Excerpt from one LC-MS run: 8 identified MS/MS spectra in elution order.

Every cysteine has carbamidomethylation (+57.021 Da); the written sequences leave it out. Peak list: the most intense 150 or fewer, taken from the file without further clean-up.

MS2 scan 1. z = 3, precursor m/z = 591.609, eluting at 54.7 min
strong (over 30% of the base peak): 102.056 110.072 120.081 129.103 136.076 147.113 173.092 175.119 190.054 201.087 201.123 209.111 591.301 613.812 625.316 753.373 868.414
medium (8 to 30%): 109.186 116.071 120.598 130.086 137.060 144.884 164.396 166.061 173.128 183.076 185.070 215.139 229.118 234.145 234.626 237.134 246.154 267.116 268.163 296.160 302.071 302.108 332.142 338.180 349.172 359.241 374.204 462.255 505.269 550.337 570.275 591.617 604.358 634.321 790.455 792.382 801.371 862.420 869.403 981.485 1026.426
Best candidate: [Acetyl]-M[Oxidation]EDIHNLDIEKSDR
Estimated confidence: 0.99
Precursor neutral mass: 1771.805 Da
Peak assignments: 102.056 [E immonium]; 110.072 [H immonium]; 175.119 [y1]; 190.054 [b1]; 374.204 [y6²⁺]; 505.269 [y4]; 570.275 [precursor-CH4SO³⁺]; 613.812 [y10²⁺]; 634.321 [y5]; 792.382 [y13²⁺]; 862.420 [y7]; 1026.426 [b8]

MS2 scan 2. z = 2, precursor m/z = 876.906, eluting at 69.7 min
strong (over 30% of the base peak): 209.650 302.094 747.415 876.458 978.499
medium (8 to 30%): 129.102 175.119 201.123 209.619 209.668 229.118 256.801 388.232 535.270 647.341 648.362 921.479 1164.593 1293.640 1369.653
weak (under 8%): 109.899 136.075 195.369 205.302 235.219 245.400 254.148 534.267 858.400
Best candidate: DENTESVGGEFTVNVR
Estimated confidence: 0.90
Precursor neutral mass: 1751.797 Da
Peak assignments: 175.119 [y1]; 388.232 [y3]; 921.479 [y8]; 978.499 [y9]; 1164.593 [y11]; 1293.640 [y12]

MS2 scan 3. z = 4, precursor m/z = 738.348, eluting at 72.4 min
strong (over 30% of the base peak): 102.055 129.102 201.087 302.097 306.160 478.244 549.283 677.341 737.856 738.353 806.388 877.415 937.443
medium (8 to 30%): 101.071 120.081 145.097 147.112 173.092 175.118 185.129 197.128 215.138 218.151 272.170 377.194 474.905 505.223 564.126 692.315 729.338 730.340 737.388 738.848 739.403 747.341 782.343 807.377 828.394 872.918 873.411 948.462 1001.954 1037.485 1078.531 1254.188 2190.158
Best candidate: KKQGGDGNEEVSETITAEEAAEQATAMR
Estimated confidence: 0.90
Precursor neutral mass: 2949.363 Da
Peak assignments: 101.071 [Q immonium]; 102.055 [E immonium]; 129.102 [b2²⁺]; 145.097 [internal TA-CO]; 173.092 [internal TA]; 175.118 [y1]; 197.128 [internal TI-H2O]; 201.087 [internal AE]; 215.138 [internal TI]; 306.160 [y2]; 377.194 [y3]; 478.244 [y4]; 549.283 [y5]; 677.341 [y6]; 730.340 [b14²⁺]; 738.353 [precursor⁴⁺]; 806.388 [y7]; 828.394 [b16-H2O²⁺]; 872.918 [b17²⁺]; 877.415 [y8]; 937.443 [b18²⁺]; 948.462 [y9]; 1001.954 [b19²⁺]; 1037.485 [b20²⁺]

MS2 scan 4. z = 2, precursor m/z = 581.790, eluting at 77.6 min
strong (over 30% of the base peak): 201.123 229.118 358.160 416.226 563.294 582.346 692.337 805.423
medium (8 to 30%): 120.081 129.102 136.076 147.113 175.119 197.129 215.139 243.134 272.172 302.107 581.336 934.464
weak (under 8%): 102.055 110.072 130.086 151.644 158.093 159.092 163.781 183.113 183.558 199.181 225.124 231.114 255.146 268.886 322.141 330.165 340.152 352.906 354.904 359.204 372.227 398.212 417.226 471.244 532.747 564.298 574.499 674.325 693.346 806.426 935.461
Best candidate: DLELEFGSPR
Estimated confidence: 0.99
Precursor neutral mass: 1161.565 Da
Peak assignments: 102.055 [E immonium]; 120.081 [F immonium]; 158.093 [y1-NH3]; 175.119 [y1]; 201.123 [a2]; 215.139 [internal LE-CO]; 225.124 [internal LE-H2O]; 229.118 [b2]; 243.134 [internal LE]; 255.146 [y2-NH3]; 272.172 [y2]; 330.165 [a3]; 340.152 [b3-H2O]; 358.160 [b3]; 359.204 [y3]; 398.212 [y4-H2O]; 416.226 [y4]; 417.226 [y4 M+1]; 471.244 [b4]; 563.294 [y5]; 564.298 [y5 M+1]; 674.325 [y6-H2O]; 692.337 [y6]; 693.346 [y6 M+1]; 805.423 [y7]; 806.426 [y7 M+1]; 934.464 [y8]; 935.461 [y8 M+1]

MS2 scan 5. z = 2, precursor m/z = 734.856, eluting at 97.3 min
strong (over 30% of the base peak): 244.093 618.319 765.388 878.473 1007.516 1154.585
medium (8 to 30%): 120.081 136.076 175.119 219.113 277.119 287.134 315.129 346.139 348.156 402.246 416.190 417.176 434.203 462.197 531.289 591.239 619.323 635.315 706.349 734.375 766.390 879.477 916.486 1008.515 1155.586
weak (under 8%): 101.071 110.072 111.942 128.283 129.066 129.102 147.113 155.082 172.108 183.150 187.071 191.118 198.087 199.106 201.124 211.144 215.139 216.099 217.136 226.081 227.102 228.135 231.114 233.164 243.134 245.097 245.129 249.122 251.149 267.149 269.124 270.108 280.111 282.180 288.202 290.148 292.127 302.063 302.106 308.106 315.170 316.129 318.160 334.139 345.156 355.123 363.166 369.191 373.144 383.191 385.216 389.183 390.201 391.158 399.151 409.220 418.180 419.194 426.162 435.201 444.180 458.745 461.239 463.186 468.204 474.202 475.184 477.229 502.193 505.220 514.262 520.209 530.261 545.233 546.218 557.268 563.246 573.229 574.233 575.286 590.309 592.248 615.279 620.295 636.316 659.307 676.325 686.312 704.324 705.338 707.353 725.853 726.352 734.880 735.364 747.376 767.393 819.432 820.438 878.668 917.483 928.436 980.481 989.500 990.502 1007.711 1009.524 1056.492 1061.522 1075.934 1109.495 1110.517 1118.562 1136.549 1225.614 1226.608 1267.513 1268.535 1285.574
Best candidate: AGDAFEIFSENLR
Estimated confidence: 0.99
Precursor neutral mass: 1467.697 Da
Peak assignments: 101.071 [a2]; 120.081 [F immonium]; 129.066 [b2]; 175.119 [y1]; 187.071 [internal DA]; 191.118 [internal AF-CO]; 215.139 [internal EI-CO]; 216.099 [a3]; 219.113 [internal AF]; 226.081 [b3-H2O]; 228.135 [internal NL]; 243.134 [internal EI]; 244.093 [b3]; 245.097 [b3 M+1]; 249.122 [internal FE-CO]; 277.119 [internal FE]; 287.134 [a4]; 288.202 [y2]; 315.129 [b4]; 316.129 [b4 M+1]; 334.139 [internal DAF]; 348.156 [internal AFE]; 385.216 [y3-NH3]; 390.201 [internal FEI]; 391.158 [internal GDAF]; 402.246 [y3]; 434.203 [a5]; 461.239 [internal AFEI]; 462.197 [b5]; 514.262 [y4-NH3]; 531.289 [y4]; 563.246 [a6]; 573.229 [b6-H2O]; 574.233 [b6-H2O M+1]; 591.239 [b6]; 618.319 [y5]; 619.323 [y5 M+1]; 676.325 [a7]; 686.312 [b7-H2O]; 704.324 [b7]; 725.853 [precursor-H2O²⁺]; 726.352 [precursor-H2O²⁺ M+1]; 747.376 [y6-H2O]; 765.388 [y6]; 766.390 [y6 M+1]; 767.393 [y6 M+2]; 878.473 [y7]; 879.477 [y7 M+1]; 989.500 [y8-H2O]; 990.502 [y8-H2O M+1]; 1007.516 [y8]; 1008.515 [y8 M+1]; 1009.524 [y8 M+2]; 1154.585 [y9]; 1155.586 [y9 M+1]; 1225.614 [y10]; 1226.608 [y10 M+1]

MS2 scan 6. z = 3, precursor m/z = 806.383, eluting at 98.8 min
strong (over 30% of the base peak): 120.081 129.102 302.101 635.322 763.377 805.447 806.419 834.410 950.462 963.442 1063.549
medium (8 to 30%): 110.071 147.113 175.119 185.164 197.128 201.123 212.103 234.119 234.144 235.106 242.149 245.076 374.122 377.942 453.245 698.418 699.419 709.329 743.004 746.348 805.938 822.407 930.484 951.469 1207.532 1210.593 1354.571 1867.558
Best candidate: GSGEGAHILQIFDEEAQGMNSVK
Estimated confidence: 0.90
Precursor neutral mass: 2416.127 Da
Peak assignments: 110.071 [H immonium]; 120.081 [F immonium]; 129.102 [y1-H2O]; 147.113 [y1]; 242.149 [internal LQ]; 245.076 [internal DE]; 635.322 [y6]; 709.329 [b8]; 746.348 [y7-NH3]; 763.377 [y7]; 822.407 [b9]; 834.410 [y8]; 950.462 [b10]; 951.469 [b10 M+1]; 963.442 [y9]; 1063.549 [b11]; 1207.532 [y11]; 1354.571 [y12]

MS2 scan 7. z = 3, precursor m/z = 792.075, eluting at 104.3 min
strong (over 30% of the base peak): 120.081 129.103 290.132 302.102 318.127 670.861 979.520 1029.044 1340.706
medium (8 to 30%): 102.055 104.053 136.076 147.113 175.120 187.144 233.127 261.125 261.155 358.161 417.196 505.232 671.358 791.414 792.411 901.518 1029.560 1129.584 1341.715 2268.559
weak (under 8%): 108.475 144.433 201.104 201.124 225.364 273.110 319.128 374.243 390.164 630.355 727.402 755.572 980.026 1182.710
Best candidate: MWVFEEVLPNGEKLNDVINK
Estimated confidence: 0.90
Protein: Glycerol-3-phosphate dehydrogenase [NAD(+)] 1, chloroplastic (DHAPRD, Q9SCX9)
Precursor neutral mass: 2373.203 Da
Peak assignments: 102.055 [E immonium]; 104.053 [M immonium]; 120.081 [F immonium]; 129.103 [y1-H2O]; 147.113 [y1]; 261.155 [y2]; 290.132 [a2]; 318.127 [b2]; 319.128 [b2 M+1]; 358.161 [internal EEV]; 374.243 [y3]; 417.196 [b3]; 505.232 [internal VFEE]; 670.861 [y12²⁺]; 671.358 [y12²⁺ M+1]; 727.402 [y13²⁺]; 979.520 [y17²⁺]; 980.026 [y17²⁺ M+1]; 1029.044 [y18²⁺]; 1340.706 [y12]; 1341.715 [y12 M+1]

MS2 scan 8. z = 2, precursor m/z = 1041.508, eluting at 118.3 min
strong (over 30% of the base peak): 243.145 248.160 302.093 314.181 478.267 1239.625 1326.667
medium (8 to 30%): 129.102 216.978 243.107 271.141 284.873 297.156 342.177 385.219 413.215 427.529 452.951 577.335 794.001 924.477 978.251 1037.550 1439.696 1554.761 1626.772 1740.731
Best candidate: GGGVAADDLSSDLAEFVMVTK
Estimated confidence: 0.99
Protein: AIG1-type G domain-containing protein (AXX17_At4g11120, A0A178UU27)
Precursor neutral mass: 2081.001 Da
Peak assignments: 129.102 [y1-H2O]; 243.145 [a4]; 248.160 [y2]; 271.141 [b4]; 314.181 [a5]; 342.177 [b5]; 385.219 [a6]; 413.215 [b6]; 478.267 [y4]; 577.335 [y5]; 924.477 [y8]; 1037.550 [y9]; 1239.625 [y11]; 1326.667 [y12]; 1554.761 [y14]

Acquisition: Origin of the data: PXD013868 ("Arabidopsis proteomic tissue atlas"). Species: Arabidopsis thaliana. Tissues homogenized, trypsin digested; full proteome fractionated by hydrophilic strong anion exchange (24 fractions), phosphopeptides IMAC-enriched and basic RP fractionated; native SEC (Superose 6, 80 fractions); DDA on Q Exactive HF. Protease used: trypsin. Acquired on Q Exactive HF with HCD.